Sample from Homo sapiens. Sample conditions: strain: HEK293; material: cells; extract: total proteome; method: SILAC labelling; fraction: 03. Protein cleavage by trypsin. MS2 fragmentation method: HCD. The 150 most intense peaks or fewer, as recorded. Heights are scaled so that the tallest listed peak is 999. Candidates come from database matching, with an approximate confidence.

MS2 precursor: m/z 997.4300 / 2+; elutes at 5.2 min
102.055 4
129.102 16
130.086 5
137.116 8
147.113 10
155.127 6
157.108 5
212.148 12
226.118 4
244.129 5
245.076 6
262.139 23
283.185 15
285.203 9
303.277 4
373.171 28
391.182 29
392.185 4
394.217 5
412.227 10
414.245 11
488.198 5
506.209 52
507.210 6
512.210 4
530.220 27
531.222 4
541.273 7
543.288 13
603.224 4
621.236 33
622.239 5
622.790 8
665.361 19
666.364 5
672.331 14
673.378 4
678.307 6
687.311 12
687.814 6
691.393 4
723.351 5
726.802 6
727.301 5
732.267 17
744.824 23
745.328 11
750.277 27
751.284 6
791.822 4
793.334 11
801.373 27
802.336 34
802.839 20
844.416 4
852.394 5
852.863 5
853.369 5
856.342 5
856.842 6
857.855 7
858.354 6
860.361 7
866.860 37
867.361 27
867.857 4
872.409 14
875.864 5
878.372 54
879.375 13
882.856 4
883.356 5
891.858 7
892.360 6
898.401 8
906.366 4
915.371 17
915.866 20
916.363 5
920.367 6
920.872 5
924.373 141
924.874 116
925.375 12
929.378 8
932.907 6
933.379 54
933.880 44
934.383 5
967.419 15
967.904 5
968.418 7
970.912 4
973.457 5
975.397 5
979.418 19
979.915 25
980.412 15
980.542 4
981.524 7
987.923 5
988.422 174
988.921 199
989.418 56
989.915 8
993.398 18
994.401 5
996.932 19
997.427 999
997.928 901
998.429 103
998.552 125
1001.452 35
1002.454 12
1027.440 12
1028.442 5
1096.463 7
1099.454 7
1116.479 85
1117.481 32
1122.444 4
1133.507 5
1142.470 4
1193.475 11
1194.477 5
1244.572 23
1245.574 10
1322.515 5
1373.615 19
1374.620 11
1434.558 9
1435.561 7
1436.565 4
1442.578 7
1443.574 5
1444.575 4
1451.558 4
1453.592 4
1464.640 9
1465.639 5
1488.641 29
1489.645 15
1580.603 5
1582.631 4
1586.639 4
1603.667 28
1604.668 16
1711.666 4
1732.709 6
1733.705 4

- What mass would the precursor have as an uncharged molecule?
  Result 1992.845 Da; calc: (m/z − 1.00728) × 2.

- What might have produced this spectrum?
  RKEEEEAEDKEDDEDK
Confidence in the match: almost certain, 99%

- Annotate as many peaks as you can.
    147.113 y1
  262.139 y2
  391.182 y3
  506.209 y4
  621.236 y5
  750.277 y6
  878.372 y7
  993.398 y8
  1122.444 y9
  1193.475 y10
  1322.515 y11
  1451.558 y12
  1580.603 y13
  285.203 b2
  414.245 b3
  543.288 b4
  672.331 b5
  801.373 b6
  872.409 b7
  1001.452 b8
  1116.479 b9
  1244.572 b10
  622.790 b10++
  1373.615 b11
  687.311 b11++
  1488.641 b12
  744.824 b12++
  1603.667 b13
  802.336 b13++
  1732.709 b14
  866.860 b14++
  924.373 b15++
  129.102 y1-H2O
  130.086 y1-NH3
  244.129 y2-H2O
  373.171 y3-H2O
  488.198 y4-H2O
  603.224 y5-H2O
  732.267 y6-H2O
  860.361 y7-H2O
  975.397 y8-H2O
  1099.454 b9-NH3
  678.307 b11-H2O++
  1586.639 b13-NH3
  793.334 b13-H2O++
  857.855 b14-H2O++
  915.371 b15-H2O++
  844.416 a7
  973.457 a8
  988.422 precursor-H2O++
  997.427 precursor++
  245.076 int ED
  102.055 imm(E)
  392.185 y3 M+1
  507.210 y4 M+1
  622.239 y5 M+1
  687.814 b11++ M+1
  745.328 b12++ M+1
  751.284 y6 M+1
  802.839 b13++ M+1
  858.354 b14-H2O++ M+1
  867.361 b14++ M+1
  867.857 b14++ M+2
  879.375 y7 M+1
  915.866 b15-H2O++ M+1
  916.363 b15-H2O++ M+2
  924.874 b15++ M+1
  925.375 b15++ M+2
  988.921 precursor-H2O++ M+1
  989.418 precursor-H2O++ M+2
  989.915 precursor-H2O++ M+3
  994.401 y8 M+1
  997.928 precursor++ M+1
  998.429 precursor++ M+2
  1002.454 b8 M+1
  1117.481 b9 M+1
  1194.477 y10 M+1
  1245.574 b10 M+1
  1374.620 b11 M+1
  1489.645 b12 M+1
  1604.668 b13 M+1
  1733.705 b14 M+1

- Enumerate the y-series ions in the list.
  y1, y2, y3, y4, y5, y6, y7, y8, y9, y10, y11, y12 and y13.

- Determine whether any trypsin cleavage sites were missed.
  Missed cleavage count: 3; located after R1, K2 and K10.